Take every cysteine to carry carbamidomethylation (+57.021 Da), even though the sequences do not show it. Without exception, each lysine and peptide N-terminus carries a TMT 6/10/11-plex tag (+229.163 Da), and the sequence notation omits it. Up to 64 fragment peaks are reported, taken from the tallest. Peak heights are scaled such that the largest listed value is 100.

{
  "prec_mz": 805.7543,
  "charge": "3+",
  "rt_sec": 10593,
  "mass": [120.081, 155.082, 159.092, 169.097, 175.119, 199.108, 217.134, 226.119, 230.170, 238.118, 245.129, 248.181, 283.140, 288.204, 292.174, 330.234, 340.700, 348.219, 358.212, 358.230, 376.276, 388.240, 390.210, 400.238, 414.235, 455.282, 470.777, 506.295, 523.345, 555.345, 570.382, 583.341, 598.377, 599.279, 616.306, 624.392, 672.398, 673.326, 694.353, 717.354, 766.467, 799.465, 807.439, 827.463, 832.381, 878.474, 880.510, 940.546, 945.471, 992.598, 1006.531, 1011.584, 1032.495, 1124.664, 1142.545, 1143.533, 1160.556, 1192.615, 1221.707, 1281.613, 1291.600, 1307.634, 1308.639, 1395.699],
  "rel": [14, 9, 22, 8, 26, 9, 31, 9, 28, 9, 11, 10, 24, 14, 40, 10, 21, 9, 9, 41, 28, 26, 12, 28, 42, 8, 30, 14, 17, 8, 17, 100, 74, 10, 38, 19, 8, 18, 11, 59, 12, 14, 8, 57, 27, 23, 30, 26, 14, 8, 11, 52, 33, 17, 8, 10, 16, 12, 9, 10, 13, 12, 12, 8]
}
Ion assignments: y1 175.119, y3 390.210, y5 616.306, y6 717.354, y7 832.381, y8 945.471, y9 1032.495, y10 1160.556, y11 1291.600, b1 358.230, b2 455.282, b3 583.341, b5 827.463, b6 940.546, b7 1011.584, b8 1124.664, y5-NH3 599.279, y10-H2O 1142.545, y10-NH3 1143.533, a1 330.234, a3 555.345, a5 799.465, int. TP 199.108, int. PF-CO 217.134, int. PQ 226.119, int. PF 245.129, int. PFL 358.212, Imm-F 120.081, tag ion 230.170
Proposed peptide: QPQPFLALMQSLDTPETNR
Assignment confidence: firm, 99%
Other possibilities: none
Monoisotopic mass: 2414.2467 Da; Precursor mass error: -2.3 ppm; Backbone bonds with an ion: 15 of 18; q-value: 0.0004; Order not fixed by the main ion series: P4-F5, P15-E16, T17-N18

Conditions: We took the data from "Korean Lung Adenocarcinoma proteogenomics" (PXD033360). Sample: Homo sapiens. For digestion, trypsin was used. Acquisition details: instrument Q Exactive, fragmentation HCD.